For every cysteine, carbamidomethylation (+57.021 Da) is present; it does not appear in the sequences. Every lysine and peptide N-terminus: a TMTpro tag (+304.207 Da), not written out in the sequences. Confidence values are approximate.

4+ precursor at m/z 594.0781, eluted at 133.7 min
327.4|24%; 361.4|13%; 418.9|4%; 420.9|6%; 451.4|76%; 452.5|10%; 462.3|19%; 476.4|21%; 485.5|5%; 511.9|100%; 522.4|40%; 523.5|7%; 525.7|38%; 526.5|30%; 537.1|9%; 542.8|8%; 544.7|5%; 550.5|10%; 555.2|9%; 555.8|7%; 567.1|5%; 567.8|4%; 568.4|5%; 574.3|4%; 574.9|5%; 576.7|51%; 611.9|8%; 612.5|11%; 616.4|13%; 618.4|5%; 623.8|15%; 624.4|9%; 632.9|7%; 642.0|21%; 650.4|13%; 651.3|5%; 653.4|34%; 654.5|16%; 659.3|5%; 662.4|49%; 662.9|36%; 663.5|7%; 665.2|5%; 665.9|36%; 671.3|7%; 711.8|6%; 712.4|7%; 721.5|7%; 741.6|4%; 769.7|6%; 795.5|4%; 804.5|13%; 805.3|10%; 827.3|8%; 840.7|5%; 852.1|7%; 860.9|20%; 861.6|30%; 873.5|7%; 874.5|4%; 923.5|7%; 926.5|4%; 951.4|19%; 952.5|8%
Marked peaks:
y1 +K: 451.4
y2 +A: 522.4
y3 +M: 653.4
y3++: 327.4
y8++: 611.9
y9++ +T: 662.4
b2 +MT: 537.1
b3 +L: 650.4
b4 +A: 721.5
b4++: 361.4
b6 +DD: 951.4
b6++: 476.4
b8++ +VT: 576.7
b9++ +L: 632.9
b12++ +DDL: 804.5
b13++ +I: 860.9
b9-H2O++: 623.8
y1 13C: 452.5
y2 13C: 523.5
b3 13C: 651.3
y3 13C: 654.5
b6 13C: 952.5
Candidate: MTLADDVTLDDLIMAK
Match confidence: high
Alternative assignments: none in contention
Molecular formula: C91[13C]14H179N19[15N]4O33S2
Mass error: +0.2 ppm
Share of listed intensity explained: 47%
Bond coverage: 11 of 15
Precursor neutral mass: 2372.283 Da

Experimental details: Sample source (organism): Mus musculus. Proteomics part of a multi-omics study of retinal aging across nine genetically diverse mouse strains (C57BL/6J, 129S1/SvImJ, NZO/HlLtJ, WSB/EiJ, CAST/EiJ, PWK/PhJ, NOD/ShiLtJ, A/J, BALB/cJ) at 4, 12 and 18+ months in both sexes. Retinal samples were randomized into TMTpro 16-plex multiplexes with a pooled carrier channel, so each run mixes strains and ages. The sample: material: retina; mixed conditions: nine mouse strains at 4, 12 and 18 months, both sexes, plus pooled carrier channel. Protease: trypsin. Instrument used: Orbitrap Eclipse. Fragmentation used: CID. MS2 resolution: low (0.5 m/z tolerance).